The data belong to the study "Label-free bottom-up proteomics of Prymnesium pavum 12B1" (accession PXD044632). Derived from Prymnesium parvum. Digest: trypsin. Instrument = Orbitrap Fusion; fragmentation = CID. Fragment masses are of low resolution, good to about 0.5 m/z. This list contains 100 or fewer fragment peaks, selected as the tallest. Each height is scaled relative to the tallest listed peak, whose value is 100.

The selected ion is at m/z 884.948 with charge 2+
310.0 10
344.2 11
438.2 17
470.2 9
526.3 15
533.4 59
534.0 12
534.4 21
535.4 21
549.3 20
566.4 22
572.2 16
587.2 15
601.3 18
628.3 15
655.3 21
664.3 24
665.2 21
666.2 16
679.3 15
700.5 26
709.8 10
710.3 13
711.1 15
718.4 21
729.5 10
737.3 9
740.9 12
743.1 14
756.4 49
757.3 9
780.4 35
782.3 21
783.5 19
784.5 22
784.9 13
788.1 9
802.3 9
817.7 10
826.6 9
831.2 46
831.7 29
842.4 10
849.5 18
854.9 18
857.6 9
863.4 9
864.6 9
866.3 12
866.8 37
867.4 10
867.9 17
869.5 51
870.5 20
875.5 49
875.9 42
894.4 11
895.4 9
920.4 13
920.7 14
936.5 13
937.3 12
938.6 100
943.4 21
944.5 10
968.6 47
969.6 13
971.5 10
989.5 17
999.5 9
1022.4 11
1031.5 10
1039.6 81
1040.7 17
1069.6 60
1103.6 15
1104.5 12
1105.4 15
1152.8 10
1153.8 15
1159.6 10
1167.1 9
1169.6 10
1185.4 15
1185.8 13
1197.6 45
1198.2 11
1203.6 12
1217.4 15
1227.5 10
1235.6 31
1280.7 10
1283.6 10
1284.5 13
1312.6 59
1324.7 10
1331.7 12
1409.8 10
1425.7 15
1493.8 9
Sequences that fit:
1. IMVIDGAMGTTIQQYK [high, 99%]
Elemental formula: C77H129N19O24S2 | Explained intensity: 26% | Bond coverage: 8 of 15 | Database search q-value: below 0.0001 | Organism: Prymnesium parvum | Residues whose order the peaks leave open: I1-V3, G6-A7, G9-T10, T11-I12, Q14-K16
Fragment annotation: 344.2 -> b(3)+, 438.2 -> y(3)+, 566.4 -> y(4)+, 572.2 -> b(5)+, 700.5 -> b(7)+, 780.4 -> y(6)+, 875.5 -> precursor-H2O++, 938.6 -> y(8)+, 971.5 -> b(10)-H2O+, 989.5 -> b(10)+, 1069.6 -> y(9)+, 1197.6 -> y(11)+, 1203.6 -> b(12)+, 1312.6 -> y(12)+, 1331.7 -> b(13)+, 1425.7 -> y(13)+